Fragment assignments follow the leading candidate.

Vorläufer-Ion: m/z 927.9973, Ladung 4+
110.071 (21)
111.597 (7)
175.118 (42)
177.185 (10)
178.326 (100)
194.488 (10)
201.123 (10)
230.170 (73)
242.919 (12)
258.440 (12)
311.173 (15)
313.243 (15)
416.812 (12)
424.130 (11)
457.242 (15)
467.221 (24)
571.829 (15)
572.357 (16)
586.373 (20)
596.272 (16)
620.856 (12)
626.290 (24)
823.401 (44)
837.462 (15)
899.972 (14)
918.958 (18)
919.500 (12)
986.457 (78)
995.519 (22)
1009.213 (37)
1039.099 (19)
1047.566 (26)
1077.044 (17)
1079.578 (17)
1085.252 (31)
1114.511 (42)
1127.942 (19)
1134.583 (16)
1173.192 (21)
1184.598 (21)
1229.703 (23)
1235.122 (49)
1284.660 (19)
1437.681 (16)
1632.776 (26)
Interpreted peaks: 175.118 [y1], 467.221 [y3], 596.272 [y4], 823.401 [y6], 986.457 [y7], 1114.511 [y8], 626.290 [y9 2+], 1632.776 [y13], 995.519 [y14 2+], 1077.044 [y15 2+], 1184.598 [y17 2+], 1235.122 [y18 2+], 1284.660 [y19 2+], 201.123 [b2], 457.242 [b4], 1039.099 [b14 2+], 1229.703 [b18 2+], 311.173 [b3-H2O], 572.357 [internal-DK[TMT6plex]V], 586.373 [internal-LDK[TMT6plex]], 110.071 [immonium H], 230.170 [cleaved tag]
Peptide: LSQQLDK[TMT6plex]VVTTNYK[TMT6plex]PVANHQYNIEYER (firm, 99%)
Precursor mass error: -2.1 ppm; Cleavages seen: 15 of 26; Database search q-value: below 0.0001; Taxon: Homo sapiens; Order not shown by the fragments: L1-S2, L5-V8, T11-N12, P15-N18, N22-I23, Y25-E26

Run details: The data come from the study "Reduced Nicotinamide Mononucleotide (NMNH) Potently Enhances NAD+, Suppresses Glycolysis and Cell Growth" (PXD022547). The sample comes from Homo sapiens. Conditions of this sample: material: cultured cells. Digestion protease: trypsin. Peptides were fragmented with HCD and the spectra were recorded on Orbitrap Fusion Lumos.